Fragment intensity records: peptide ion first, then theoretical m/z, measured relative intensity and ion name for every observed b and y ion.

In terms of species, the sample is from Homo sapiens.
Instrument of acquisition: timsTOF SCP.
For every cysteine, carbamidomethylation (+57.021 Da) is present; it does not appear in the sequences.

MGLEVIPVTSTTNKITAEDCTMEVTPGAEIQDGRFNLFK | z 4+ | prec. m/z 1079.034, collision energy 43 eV
431.196: 507 (b4+);
530.264: 1000 (b5+);
619.338: 500 (y10++);
643.348: 847 (b6+);
719.378: 453 (y12++);
796.415: 513 (y14++);
839.470: 160 (b8+);
846.939: 160 (y15++);
878.979: 60 (b17++);
1261.595: 347 (b23++)

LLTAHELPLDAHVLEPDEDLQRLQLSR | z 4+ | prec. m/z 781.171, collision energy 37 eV
262.151: 215 (y2+);
328.223: 399 (b3+);
375.235: 263 (y3+);
399.260: 259 (b4+);
438.253: 276 (b8++);
450.772: 312 (y7++);
494.795: 465 (b9++);
503.294: 276 (y4+);
507.314: 754 (y8++);
536.319: 360 (b5+);
552.308: 307 (b10++);
564.828: 426 (y9++);
616.378: 197 (y5+);
629.349: 263 (y10++);
656.356: 544 (b12++);
665.362: 605 (b6+);
686.863: 149 (y11++);
705.891: 193 (b13++);
735.389: 816 (y12++);
762.433: 268 (b14++);
778.446: 316 (b7+);
799.910: 307 (y13++);
826.954: 342 (b15++);
856.452: 1000 (y14++);
875.480: 197 (b16++);
875.499: 167 (b8+);
900.537: 136 (y7+);
905.987: 307 (y15++);
1013.621: 250 (y8+);
1103.609: 162 (b10+);
1174.647: 224 (b11+)

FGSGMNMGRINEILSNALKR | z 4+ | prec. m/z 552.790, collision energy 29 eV
301.193: 1000 (y5++);
303.214: 317 (y2+);
401.251: 544 (y7++);
487.335: 416 (y4+);
522.314: 515 (y9++);
583.266: 555 (b11++);
594.234: 327 (b6+);
601.378: 852 (y5+);
647.787: 743 (b12++);
688.410: 277 (y6+);
713.928: 505 (y12++);
742.439: 673 (y13++);
801.494: 89 (y7+);
807.959: 564 (y14++);
864.981: 911 (y15++);
914.578: 584 (y8+);
1051.481: 356 (b10+)

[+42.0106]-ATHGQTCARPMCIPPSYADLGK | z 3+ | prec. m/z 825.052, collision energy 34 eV
317.218: 1000 (y3+);
352.162: 418 (b3+);
409.183: 377 (b4+);
432.245: 673 (y4+);
474.245: 694 (y9++);
503.282: 623 (y5+);
513.233: 408 (b9++);
537.242: 214 (b5+);
638.289: 725 (b6+);
707.295: 827 (b12++);
763.837: 582 (b13++);
802.900: 479 (y14++);
838.418: 92 (y15++);
850.430: 235 (y8+);
904.405: 633 (b16++);
947.483: 398 (y9+);
1061.498: 316 (y19++);
1078.969: 439 (b19++);
1135.511: 133 (b20++);
1164.022: 418 (b21++)

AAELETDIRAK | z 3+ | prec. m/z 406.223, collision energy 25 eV
272.124: 342 (b3+);
352.208: 307 (y6++);
374.251: 268 (y3+);
385.208: 169 (b4+);
416.730: 307 (y7++);
473.272: 753 (y8++);
487.335: 1000 (y4+);
537.793: 411 (y9++);
573.312: 216 (y10++);
602.362: 346 (y5+);
615.298: 143 (b6+);
703.410: 615 (y6+);
832.452: 329 (y7+);
945.536: 277 (y8+)

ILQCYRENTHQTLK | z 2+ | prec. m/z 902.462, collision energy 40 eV
355.234: 542 (b3+);
361.245: 688 (y3+);
489.303: 938 (y4+);
515.265: 1000 (b4+);
626.362: 812 (y5+);
963.472: 458 (b7+)

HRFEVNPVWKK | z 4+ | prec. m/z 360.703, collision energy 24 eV
285.643: 402 (b4++);
329.208: 682 (y5++);
392.198: 981 (b6++);
441.236: 561 (b3+);
461.287: 645 (y3+);
570.278: 1000 (b4+);
583.299: 393 (b9++);
669.347: 318 (b5+);
783.390: 551 (b6+)

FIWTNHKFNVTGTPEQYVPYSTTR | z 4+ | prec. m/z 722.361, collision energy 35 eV
261.160: 197 (b2+);
362.685: 189 (y6++);
447.239: 167 (b3+);
464.245: 214 (b7++);
464.246: 130 (y4+);
594.801: 170 (b9++);
622.301: 57 (y10++);
627.310: 265 (y5+);
644.335: 374 (b10++);
662.330: 187 (b5+);
694.859: 96 (b11++);
723.370: 123 (b12++);
724.362: 1000 (y6+);
773.894: 172 (b13++);
799.389: 118 (b6+);
800.386: 120 (y14++);
823.431: 103 (y7+);
886.941: 201 (b15++);
950.971: 226 (b16++);
986.494: 206 (y8+);
1032.502: 96 (b17++);
1130.563: 54 (b19++);
1287.663: 101 (b10+)

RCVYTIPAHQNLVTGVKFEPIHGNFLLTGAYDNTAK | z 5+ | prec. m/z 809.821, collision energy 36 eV
218.150: 236 (y2+);
319.198: 303 (y3+);
416.207: 376 (b3+);
433.241: 570 (y4+);
470.722: 291 (y9++);
548.267: 685 (y5+);
549.779: 218 (b9++);
579.271: 424 (b4+);
613.809: 1000 (b10++);
657.340: 291 (y12++);
680.318: 424 (b5+);
711.331: 448 (y6+);
714.362: 146 (y13++);
727.372: 418 (b12++);
776.906: 303 (b13++);
782.368: 303 (y7+);
793.403: 394 (b6+);
839.389: 303 (y8+);
905.475: 303 (b16++);
940.437: 533 (y9+);
961.492: 303 (b8+);
1053.521: 200 (y10+);
1054.526: 139 (y19++);
1166.605: 382 (y11+)

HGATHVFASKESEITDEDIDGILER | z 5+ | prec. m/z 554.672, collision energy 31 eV
417.246: 1000 (y3+);
504.231: 235 (b5+);
530.330: 272 (y4+);
587.351: 235 (y5+);
603.300: 319 (b6+);
626.807: 371 (b12++);
691.328: 211 (b13++);
702.378: 230 (y6+);
750.368: 160 (b7+);
908.437: 394 (b9+)